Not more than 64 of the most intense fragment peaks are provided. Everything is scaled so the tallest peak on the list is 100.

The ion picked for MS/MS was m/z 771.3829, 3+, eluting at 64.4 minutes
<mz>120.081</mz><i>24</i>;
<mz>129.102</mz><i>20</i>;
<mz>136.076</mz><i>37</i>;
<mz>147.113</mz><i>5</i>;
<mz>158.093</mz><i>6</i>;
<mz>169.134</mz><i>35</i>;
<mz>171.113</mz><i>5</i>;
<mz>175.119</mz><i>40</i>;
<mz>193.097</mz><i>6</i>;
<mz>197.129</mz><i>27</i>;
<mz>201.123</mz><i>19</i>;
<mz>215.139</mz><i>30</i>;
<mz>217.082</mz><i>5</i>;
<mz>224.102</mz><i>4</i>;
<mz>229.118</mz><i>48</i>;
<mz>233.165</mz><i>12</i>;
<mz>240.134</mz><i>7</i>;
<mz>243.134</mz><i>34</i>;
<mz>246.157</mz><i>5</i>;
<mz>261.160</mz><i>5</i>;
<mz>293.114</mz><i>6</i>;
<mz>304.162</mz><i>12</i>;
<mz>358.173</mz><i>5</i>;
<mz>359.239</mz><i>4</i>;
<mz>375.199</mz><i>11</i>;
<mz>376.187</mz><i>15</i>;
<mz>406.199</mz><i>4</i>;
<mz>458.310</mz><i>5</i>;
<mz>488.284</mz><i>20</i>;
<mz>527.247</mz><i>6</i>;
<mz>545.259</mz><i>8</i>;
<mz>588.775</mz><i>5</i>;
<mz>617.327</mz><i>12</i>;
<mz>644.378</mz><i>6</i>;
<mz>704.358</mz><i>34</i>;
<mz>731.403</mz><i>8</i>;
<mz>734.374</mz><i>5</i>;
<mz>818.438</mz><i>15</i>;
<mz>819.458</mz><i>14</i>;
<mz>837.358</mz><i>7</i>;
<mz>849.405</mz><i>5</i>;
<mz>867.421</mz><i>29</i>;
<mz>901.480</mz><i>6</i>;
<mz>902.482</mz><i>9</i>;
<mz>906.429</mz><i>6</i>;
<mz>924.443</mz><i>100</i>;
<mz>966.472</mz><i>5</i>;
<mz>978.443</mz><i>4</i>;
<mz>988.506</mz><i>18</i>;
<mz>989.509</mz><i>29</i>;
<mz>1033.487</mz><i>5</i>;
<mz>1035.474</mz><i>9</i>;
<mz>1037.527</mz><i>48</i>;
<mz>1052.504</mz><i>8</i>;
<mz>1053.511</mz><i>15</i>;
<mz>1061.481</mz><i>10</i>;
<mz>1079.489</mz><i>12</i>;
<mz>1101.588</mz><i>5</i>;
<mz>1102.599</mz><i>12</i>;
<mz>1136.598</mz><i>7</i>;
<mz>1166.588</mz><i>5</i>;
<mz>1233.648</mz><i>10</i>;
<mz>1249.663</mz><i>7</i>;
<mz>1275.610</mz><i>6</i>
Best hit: IEYEKADETPVIGYSELAER [0.99]
Mods: none
Calculated monoisotopic mass: 2311.1220 Da
Precursor mass error: +2.1 ppm
Intensity explained: 60%
Bond coverage: 16 of 19
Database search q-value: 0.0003
Source protein: CpXC domain-containing protein (TDE_2183, Q73KN4)
Position in protein: 96-115
Observed mass: 2311.127 Da
Stretches of unproven order: I1-E2, E4-A6
Explained peaks: 136.076 [immonium Y]; 158.093 [y1-NH3]; 169.134 [int PV-CO]; 171.113 [int IG]; 175.119 [y1]; 197.129 [int PV]; 215.139 [a2]; 217.082 [int SE]; 243.134 [b2]; 293.114 [int EY]; 304.162 [y2]; 358.173 [y3-NH3]; 375.199 [y3]; 406.199 [b3]; 488.284 [y4]; 588.775 [b10 2+]; 617.327 [y5]; 704.358 [y6]; 734.374 [b6]; 849.405 [b7]; 867.421 [y7]; 906.429 [y8-H2O]; 924.443 [y8]; 978.443 [b8]; 1037.527 [y9]; 1061.481 [b9-H2O]; 1079.489 [b9]; 1136.598 [y10]; 1233.648 [y11]; 1275.610 [b11]
Probable second peptide in the scan: VEFLSM[Oxidation]SSGEVLAR, charge 2, m/z 770.89; its peaks: 229.118 [b2]; 246.157 [y2]; 359.239 [y3]; 376.187 [b3]; 458.310 [y4]; 731.403 [y7]; 818.438 [y8]; 1052.504 [y10]

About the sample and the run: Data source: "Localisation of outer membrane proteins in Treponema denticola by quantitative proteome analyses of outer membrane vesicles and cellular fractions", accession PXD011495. This sample is of Treponema denticola ATCC 35405 origin. Proteolytic enzyme: trypsin. Recorded with HCD fragmentation (instrument: Q Exactive).